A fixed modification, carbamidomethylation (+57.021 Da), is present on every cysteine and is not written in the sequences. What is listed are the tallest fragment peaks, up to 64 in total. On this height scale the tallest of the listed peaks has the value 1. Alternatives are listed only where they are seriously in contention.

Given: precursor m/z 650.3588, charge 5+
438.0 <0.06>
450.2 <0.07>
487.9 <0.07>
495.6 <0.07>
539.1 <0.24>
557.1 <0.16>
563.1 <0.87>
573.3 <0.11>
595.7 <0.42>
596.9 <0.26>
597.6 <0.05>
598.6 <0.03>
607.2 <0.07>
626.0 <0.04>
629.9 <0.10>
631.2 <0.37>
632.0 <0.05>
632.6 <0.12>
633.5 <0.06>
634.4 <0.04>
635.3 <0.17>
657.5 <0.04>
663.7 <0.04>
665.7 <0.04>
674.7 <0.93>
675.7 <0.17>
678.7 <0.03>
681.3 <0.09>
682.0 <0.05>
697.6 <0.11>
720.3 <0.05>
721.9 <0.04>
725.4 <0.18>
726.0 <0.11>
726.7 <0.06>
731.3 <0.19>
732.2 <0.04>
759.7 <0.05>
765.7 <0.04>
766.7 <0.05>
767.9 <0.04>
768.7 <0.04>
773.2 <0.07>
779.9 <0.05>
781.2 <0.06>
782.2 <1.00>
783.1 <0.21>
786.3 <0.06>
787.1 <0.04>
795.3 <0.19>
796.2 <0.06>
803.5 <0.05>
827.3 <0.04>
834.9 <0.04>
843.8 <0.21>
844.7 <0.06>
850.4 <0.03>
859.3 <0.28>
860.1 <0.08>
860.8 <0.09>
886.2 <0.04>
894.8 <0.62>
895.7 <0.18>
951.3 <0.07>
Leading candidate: KIADALASAAGHLDDLPGALSALSDLHAHKLR, probability 90%
PTMs: none; Theoretical neutral mass: 3246.7473 Da; Mass error: +3.2 ppm; Explained intensity: 58%; Order not fixed by the main ion series: K1-D15, P17-G18, S24-R32
Assignments: y9(2+) 539.1; y16(3+) 563.1; b18(3+) 573.3; y10(2+) 595.7; y11(2+) 631.2; y12(2+) 674.7; b15(2+) 725.4; y13(2+) 731.3; b16(2+) 782.2; y16(2+) 843.8; b18(2+) 859.3; b19(2+) 894.8

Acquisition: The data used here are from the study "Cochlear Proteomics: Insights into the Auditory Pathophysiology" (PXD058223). Taxonomy: Mus musculus. Conditions of this sample: strain: BALB/c; material: cochlea. The peptides come from proteins digested with trypsin. Instrument: LTQ Orbitrap Velos (fragmentation by CID). Fragments were measured at unit resolution, so match them within 0.5 m/z.